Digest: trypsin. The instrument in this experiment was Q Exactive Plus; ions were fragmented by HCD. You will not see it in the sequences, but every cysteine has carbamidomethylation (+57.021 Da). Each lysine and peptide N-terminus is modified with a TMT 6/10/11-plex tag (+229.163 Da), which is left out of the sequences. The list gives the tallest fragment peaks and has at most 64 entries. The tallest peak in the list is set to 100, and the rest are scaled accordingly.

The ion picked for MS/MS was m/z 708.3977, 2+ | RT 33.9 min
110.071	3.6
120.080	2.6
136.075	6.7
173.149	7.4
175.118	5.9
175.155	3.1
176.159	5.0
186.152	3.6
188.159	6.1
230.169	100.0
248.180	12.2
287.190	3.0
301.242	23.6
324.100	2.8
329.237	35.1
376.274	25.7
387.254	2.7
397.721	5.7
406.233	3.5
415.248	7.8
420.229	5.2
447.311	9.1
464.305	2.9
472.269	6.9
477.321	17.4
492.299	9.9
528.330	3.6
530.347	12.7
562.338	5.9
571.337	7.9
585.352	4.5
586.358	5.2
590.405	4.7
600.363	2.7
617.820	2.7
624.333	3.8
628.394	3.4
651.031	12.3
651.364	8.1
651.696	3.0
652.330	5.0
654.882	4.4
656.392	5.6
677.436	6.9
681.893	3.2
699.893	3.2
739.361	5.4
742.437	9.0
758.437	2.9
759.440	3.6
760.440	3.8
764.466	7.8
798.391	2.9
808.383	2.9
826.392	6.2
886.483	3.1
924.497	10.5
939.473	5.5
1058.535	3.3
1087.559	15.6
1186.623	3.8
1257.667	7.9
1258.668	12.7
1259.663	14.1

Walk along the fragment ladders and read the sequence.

The precursor is at m/z 708.3977, its charge is 2+, and its neutral mass is 1414.781 Da.

Starting from water plus a proton (19.018), the y series reads from the C-terminus:
y1 376.274: +357.256 = K(+229.16)
y2 477.321: +101.047 = T
y3 590.405: +113.084 = L/I
y4 677.436: +87.031 = S
y5 764.466: +87.030 = S
y6 924.497: +160.031 = C(+57.02)
y7 1087.559: +163.062 = Y
Mass difference, last y ion to MH+: 328.23 = V with the terminal +229.16

b-ion ladder, read starting at the N-terminus, from a single proton (1.007):
b1 329.237: +328.230 = V with the terminal +229.16
b2 492.299: +163.062 = Y
b3 652.330: +160.031 = C(+57.02)
b4 739.361: +87.031 = S
b5 826.392: +87.031 = S
b6 939.473: +113.081 = L/I
MH+ - H2O - last b ion: 458.30 = possibly K(+229.16) + T

Peptide matched to the spectrum: VYCSSITK, computed mass 1414.790 Da. The mass differences alone cannot distinguish L from I.

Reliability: 99%
Assigned peaks: 136.075 imm. Y | 230.169 tag ion | 301.242 a1 | 329.237 b1 | 376.274 y1 | 464.305 a2 | 477.321 y2 | 492.299 b2 | 590.405 y3 | 624.333 a3 | 652.330 b3 | 677.436 y4 | 739.361 b4 | 764.466 y5 | 808.383 b5-H2O | 826.392 b5 | 924.497 y6 | 939.473 b6 | 1087.559 y7